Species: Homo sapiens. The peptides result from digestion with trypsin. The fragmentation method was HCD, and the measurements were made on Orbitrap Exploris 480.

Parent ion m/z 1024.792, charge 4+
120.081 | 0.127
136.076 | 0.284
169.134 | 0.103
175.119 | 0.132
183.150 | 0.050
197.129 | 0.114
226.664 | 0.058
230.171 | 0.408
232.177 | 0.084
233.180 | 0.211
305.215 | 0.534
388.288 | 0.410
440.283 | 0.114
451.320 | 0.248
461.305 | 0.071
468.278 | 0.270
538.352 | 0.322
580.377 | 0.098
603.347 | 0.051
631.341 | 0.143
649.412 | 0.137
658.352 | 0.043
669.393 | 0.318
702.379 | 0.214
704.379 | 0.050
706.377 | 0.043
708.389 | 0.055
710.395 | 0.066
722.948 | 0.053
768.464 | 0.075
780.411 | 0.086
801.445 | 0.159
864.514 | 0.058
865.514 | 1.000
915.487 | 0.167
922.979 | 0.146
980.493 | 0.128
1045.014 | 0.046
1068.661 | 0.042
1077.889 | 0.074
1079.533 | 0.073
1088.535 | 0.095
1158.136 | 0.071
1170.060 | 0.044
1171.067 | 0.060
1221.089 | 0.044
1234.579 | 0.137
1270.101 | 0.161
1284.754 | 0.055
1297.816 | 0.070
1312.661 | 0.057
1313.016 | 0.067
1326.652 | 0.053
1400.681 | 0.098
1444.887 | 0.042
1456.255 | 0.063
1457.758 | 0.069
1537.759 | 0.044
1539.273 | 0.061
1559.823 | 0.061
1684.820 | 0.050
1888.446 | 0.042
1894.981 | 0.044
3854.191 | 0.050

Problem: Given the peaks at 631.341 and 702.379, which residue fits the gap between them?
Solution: That is a gap of 71.038, so it matches alanine (A) (residue mass 71.037).

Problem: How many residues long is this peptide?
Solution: 27 residues.

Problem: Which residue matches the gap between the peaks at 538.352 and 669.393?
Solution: The residue mass of methionine (M) is 131.040, which matches the gap of 131.041.

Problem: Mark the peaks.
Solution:
| m/z | ion |
|---|---|
| 451.320 | y1 +K(+304.21) |
| 538.352 | y2 +S |
| 669.393 | y3 +M |
| 768.464 | y4 +V |
| 865.514 | y5 +P |
| 1297.816 | y6 +K(+304.21) |
| 649.412 | y6^2 |
| 1444.887 | y7 +F |
| 722.948 | y7^2 |
| 468.278 | b1 +(+304.21)-Y |
| 631.341 | b2 +Y |
| 702.379 | b3 +A |
| 801.445 | b4 +V |
| 915.487 | b5 +N |
| 1559.823 | b10 |
| 780.411 | b10^2 |
| 922.979 | b13^2 +GID |
| 980.493 | b14^2 +D |
| 1045.014 | b15^2 +E |
| 1088.535 | b16^2 +S |
| 1170.060 | b17^2 +Y |
| 1234.579 | b18^2 +E |
| 1270.101 | b19^2 +A |
| 1326.652 | b20^2 +I |
| 1077.889 | b22^3 +FK(+304.21) |
| 1079.533 | b16-18^2 |
| 440.283 | a1 |
| 603.347 | a2 |
| 169.134 | internal PV-28 |
| 197.129 | internal PV |
| 580.377 | internal FK(+304.21) |
| 120.081 | immonium F |
| 136.076 | immonium Y |
| 305.215 | cleaved tag |

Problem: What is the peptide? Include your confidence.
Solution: (+304.21)-YYAVNYPLRDGIDDESYEAIFK(+304.21)PVMSK(+304.21)
Confidence: 0.99
Other possibilities: none close

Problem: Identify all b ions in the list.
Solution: b1, b2, b3, b4, b5, b10, b13, b14, b15, b16, b17, b18, b19, b20 and b22.